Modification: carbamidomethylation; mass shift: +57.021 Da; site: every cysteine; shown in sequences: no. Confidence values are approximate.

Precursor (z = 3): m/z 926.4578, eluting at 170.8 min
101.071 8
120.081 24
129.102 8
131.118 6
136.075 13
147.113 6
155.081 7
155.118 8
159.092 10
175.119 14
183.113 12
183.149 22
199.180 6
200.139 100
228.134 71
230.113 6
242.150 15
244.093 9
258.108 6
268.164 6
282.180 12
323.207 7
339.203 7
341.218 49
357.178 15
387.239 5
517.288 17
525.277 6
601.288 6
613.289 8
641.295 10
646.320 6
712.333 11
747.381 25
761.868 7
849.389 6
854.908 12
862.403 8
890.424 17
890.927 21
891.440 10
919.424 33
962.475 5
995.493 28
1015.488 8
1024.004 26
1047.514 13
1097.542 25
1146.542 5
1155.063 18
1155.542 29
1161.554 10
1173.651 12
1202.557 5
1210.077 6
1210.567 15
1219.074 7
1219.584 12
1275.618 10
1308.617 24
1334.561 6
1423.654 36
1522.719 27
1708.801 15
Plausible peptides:
* NLLQDFGPIAWVDFNKGDTEGWVR: 99%
Modified residues: none; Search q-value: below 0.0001; Measured neutral mass: 2776.352 Da; Residues the ladder does not order: N1-L2, P8-I9, G21-V23
Marked peaks:
101.071 8 imm(Q)
120.081 24 imm(F)
129.102 8 ?
131.118 6 ?
136.075 13 ?
147.113 6 ?
155.081 7 internal-GP
155.118 8 ?
159.092 10 imm(W)
175.119 14 y1+
183.113 12 ?
183.149 22 ?
199.180 6 ?
200.139 100 a2+
228.134 71 b2+
230.113 6 ?
242.150 15 internal-LQ
244.093 9 internal-QD
258.108 6 ?
268.164 6 internal-GPI
282.180 12 internal-PIA
323.207 7 b3-H2O+
339.203 7 internal-GPIA
341.218 49 b3+
357.178 15 internal-LQD
387.239 5 ?
517.288 17 y4+
525.277 6 ?
601.288 6 ?
613.289 8 ?
641.295 10 ?
646.320 6 y5+
712.333 11 y12++
747.381 25 y6+
761.868 7 y13++
849.389 6 ?
854.908 12 y14++
862.403 8 y7+
890.424 17 y15++
890.927 21 y15++ M+1
891.440 10 ?
919.424 33 y8+
962.475 5 ?
995.493 28 y17++
1015.488 8 y18-NH3++
1024.004 26 y18++
1047.514 13 y9+
1097.542 25 y19++
1146.542 5 y20-NH3++
1155.063 18 y20++
1155.542 29 ?
1161.554 10 y10+
1173.651 12 ?
1202.557 5 ?
1210.077 6 y21-H2O++
1210.567 15 y21-NH3++
1219.074 7 y21++
1219.584 12 y21++ M+1
1275.618 10 y22++
1308.617 24 y11+
1334.561 6 ?
1423.654 36 y12+
1522.719 27 y13+
1708.801 15 y14+

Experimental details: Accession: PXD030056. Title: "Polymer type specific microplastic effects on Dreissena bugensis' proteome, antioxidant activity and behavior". Derived from Dreissena rostriformis bugensis. Sample details: material: digestive gland. Proteolytic enzyme: trypsin. These spectra were measured on Q Exactive HF-X.